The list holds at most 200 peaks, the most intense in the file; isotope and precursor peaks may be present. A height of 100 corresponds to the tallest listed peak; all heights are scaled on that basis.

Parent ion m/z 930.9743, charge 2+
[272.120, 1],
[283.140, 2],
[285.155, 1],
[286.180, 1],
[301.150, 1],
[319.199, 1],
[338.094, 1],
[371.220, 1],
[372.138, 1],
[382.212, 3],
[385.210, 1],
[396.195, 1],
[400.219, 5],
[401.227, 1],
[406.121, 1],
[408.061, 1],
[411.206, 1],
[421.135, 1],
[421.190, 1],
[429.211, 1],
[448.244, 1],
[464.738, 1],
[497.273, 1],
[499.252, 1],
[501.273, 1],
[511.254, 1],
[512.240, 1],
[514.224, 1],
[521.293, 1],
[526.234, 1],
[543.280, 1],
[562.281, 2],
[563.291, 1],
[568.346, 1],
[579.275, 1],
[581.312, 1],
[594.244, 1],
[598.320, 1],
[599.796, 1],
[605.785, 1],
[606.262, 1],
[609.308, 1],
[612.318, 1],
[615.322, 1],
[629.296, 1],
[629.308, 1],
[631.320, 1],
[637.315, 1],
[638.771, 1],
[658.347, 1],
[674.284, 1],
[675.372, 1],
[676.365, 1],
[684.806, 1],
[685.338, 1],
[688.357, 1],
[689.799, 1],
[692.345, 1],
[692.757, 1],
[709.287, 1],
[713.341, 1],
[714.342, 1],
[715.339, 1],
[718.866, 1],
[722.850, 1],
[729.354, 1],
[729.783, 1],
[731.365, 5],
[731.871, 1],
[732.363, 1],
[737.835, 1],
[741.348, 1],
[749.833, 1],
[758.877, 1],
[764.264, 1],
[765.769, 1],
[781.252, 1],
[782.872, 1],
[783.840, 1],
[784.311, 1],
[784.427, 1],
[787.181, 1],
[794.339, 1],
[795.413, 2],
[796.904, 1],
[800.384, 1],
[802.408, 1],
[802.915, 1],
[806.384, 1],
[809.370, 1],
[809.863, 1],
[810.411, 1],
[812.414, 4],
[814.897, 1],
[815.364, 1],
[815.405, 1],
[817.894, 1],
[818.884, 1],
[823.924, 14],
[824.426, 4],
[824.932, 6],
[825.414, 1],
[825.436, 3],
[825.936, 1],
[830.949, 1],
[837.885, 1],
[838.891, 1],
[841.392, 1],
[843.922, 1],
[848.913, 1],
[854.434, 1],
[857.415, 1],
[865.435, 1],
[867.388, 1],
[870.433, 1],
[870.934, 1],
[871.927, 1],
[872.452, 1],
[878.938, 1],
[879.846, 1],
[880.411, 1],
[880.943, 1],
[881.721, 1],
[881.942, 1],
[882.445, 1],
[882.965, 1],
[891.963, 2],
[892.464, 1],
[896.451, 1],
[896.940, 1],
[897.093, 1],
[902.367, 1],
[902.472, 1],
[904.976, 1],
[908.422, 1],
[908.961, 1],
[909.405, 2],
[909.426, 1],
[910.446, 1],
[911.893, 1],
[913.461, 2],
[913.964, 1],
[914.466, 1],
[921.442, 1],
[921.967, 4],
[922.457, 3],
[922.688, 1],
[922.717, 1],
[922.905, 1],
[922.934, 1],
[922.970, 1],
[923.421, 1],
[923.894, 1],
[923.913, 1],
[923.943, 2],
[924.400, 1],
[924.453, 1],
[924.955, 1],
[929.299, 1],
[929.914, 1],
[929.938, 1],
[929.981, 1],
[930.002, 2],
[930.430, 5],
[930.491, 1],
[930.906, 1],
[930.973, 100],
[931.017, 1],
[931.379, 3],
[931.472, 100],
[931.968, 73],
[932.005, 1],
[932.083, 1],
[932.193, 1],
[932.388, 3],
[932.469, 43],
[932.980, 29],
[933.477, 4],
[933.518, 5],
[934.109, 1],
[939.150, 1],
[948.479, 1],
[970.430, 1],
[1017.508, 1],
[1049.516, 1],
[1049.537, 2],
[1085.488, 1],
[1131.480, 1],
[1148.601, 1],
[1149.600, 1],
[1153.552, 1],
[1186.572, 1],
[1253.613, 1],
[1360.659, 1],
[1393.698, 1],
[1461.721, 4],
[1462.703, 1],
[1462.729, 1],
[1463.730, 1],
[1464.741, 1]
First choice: VDGKPTDVTC[+57.0215]LLNETAK
Confidence: 99%
Mods: carbamidomethylation on C10
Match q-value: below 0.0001
Assignments:
y3+	319.199
y4+	448.244
y5+	562.281
y6+	675.372
y8+	948.479
y9+	1049.537
y10+	1148.601
y13+	1461.721
y13++	731.365
y14++	795.413
y15++	823.924
b3+	272.120
b4+	400.219
b5+	497.273
b6+	598.320
b7+	713.341
b8+	812.414
b9+	913.461
b11+	1186.572
y6-NH3+	658.347
y13-NH3++	722.850
y15-NH3++	815.405
b4-H2O+	382.212
b16-H2O++	848.913
parent-H2O++	921.967
parent-NH3++	922.457
parent++	930.973
int(DGK)	301.150
int(PTDVTC[+57.0215])	674.284
b4+ 13C	401.227
y13++ 13C	731.871
y15++ 13C	824.426
y15++ 13C2	824.932
y15++ 13C3	825.436
b9+ 13C	914.466
parent++ 13C	931.472
parent++ 13C2	931.968
y10+ 13C	1149.600
y13+ 13C	1462.729

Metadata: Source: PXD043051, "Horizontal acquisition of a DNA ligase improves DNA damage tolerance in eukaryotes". The sample material stems from Adineta vaga. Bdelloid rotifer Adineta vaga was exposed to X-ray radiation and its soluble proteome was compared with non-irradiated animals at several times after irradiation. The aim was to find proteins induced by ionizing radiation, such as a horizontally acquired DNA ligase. Digestion of the proteins employed trypsin. Which instrument? timsTOF Pro.